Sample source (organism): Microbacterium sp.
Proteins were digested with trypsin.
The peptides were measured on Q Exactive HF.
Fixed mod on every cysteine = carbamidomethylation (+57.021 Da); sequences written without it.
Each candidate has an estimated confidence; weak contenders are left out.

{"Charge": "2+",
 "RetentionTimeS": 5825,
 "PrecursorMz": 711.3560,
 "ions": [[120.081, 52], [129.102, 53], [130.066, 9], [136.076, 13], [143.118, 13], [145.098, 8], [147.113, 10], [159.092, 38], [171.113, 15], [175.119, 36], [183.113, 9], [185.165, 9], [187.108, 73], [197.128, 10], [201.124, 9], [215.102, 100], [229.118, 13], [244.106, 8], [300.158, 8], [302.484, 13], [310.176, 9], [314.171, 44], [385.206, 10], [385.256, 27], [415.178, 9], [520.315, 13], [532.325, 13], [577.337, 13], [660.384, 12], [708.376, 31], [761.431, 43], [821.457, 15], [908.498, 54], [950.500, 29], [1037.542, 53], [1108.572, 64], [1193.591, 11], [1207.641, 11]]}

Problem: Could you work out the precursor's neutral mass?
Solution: The calculation (m/z − 1.00728) × 2 returns 1420.697 Da.

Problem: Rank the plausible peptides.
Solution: LDGWELMGPLYK
Probability correct: 90%
Other candidates: none

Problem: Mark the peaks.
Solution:
129.102 y1-H2O
136.076 Imm-Y
147.113 y1
159.092 Imm-W
201.124 a2
229.118 b2
310.176 y2
520.315 y4
577.337 y5
708.376 y6
821.457 y7
950.500 y8
1193.591 y10